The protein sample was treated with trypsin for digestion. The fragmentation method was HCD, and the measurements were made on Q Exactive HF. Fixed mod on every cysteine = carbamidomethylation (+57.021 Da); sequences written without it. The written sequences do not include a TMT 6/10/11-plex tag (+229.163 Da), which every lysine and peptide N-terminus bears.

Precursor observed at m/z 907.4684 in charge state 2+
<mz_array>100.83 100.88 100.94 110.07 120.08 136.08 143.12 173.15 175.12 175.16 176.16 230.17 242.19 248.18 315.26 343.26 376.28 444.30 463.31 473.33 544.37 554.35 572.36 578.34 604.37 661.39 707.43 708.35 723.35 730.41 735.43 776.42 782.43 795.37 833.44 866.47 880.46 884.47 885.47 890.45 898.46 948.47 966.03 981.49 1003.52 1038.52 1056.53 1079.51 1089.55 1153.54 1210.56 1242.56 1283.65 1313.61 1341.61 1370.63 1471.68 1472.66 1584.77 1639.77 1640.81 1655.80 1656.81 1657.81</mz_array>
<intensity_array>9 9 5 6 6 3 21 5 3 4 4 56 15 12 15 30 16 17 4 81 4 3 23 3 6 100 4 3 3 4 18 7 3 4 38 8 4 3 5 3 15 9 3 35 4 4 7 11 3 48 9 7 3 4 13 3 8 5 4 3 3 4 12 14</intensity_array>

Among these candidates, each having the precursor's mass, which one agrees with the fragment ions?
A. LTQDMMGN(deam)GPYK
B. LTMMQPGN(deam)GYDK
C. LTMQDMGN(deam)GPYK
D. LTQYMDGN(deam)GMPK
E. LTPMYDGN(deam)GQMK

It's D: LTQYMDGN(deam)GMPK.

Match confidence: 0.99
Fragment ions:
immonium Y 136.08
cleaved tag 230.17
a1 315.26
b1 343.26
y1 376.28
b2 444.30
y2 473.33
a3 544.37
b3-H2O 554.35
b3 572.36
y3 604.37
y4 661.39
a4 707.43
b4 735.43
y5 776.42
y6 833.44
b5 866.47
parent-H2O(2+) 898.46
y7 948.47
b6 981.49
b7 1038.52
y8 1079.51
b8 1153.54
b9 1210.56
y9 1242.56
a10 1313.61
b10 1341.61
y10 1370.63
y11 1471.68